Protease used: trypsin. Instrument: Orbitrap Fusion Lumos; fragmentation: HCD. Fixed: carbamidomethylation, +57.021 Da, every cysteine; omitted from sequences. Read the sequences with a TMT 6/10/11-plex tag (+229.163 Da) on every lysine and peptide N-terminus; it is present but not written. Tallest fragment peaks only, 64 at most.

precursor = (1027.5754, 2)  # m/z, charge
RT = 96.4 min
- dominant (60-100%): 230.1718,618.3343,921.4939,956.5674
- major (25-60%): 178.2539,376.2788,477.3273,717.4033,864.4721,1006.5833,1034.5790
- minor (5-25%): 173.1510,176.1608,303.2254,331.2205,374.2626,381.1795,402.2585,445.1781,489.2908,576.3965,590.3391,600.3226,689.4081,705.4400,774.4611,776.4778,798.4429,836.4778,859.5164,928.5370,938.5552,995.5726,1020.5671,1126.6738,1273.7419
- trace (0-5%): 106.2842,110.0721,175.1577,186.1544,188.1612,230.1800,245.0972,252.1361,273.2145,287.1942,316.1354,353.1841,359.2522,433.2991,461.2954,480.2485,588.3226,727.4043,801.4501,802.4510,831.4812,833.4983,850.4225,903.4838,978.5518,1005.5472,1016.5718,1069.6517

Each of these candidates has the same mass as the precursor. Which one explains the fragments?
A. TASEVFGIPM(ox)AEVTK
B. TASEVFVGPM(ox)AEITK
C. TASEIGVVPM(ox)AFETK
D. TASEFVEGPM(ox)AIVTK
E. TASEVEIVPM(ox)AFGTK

A - TASEVFGIPM(ox)AEVTK. Matching b and y ions: 14 for A, 10 for B, 6 for C, 8 for D and 7 for E.

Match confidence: near certain
Fragment assignments:
230.1718 → whole tag
245.0972 → internal PM(ox)
303.2254 → a1
316.1354 → internal PM(ox)A
331.2205 → b1
359.2522 → y1-NH3
374.2626 → a2
376.2788 → y1
402.2585 → b2
445.1781 → internal PM(ox)AE
461.2954 → a3
477.3273 → y2
489.2908 → b3
576.3965 → y3
590.3391 → a4
600.3226 → b4-H2O
618.3343 → b4
689.4081 → a5
705.4400 → y4
717.4033 → b5
776.4778 → y5
836.4778 → a6
859.5164 → y6-CH4SO
864.4721 → b6
903.4838 → b7-H2O
921.4939 → b7
956.5674 → y7-CH4SO
995.5726 → parent-CH4SO^2
1006.5833 → a8
1016.5718 → b8-H2O
1020.5671 → y7
1034.5790 → b8
1069.6517 → y8-CH4SO
1126.6738 → y9-CH4SO
1273.7419 → y10-CH4SO